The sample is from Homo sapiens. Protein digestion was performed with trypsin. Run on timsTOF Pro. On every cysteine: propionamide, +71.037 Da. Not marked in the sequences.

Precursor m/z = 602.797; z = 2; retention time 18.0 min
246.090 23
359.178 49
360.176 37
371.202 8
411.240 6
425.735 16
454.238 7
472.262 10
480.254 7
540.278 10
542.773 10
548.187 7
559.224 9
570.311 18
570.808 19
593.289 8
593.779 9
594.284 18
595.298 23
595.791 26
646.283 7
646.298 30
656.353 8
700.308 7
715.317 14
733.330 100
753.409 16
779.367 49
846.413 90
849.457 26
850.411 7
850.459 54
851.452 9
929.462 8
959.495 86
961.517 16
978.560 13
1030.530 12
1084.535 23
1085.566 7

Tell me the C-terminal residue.
Lysine, K.

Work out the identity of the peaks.
- 371.202: y3 +SHK
- 646.298: y5 +CT
- 846.413: y7 +LS
- 959.495: y8 +L
- 480.254: y8++
- 1030.530: y9 +A
- 246.090: b2 +CA
- 359.178: b3 +L
- 472.262: b4 +L
- 733.330: b6 +SC
- 454.238: y4-H2O
- 715.317: b6-H2O
- 593.779: parent-H2O++
- 594.284: parent-NH3++

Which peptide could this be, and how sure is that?
CALLSCTSHK, very high, 99%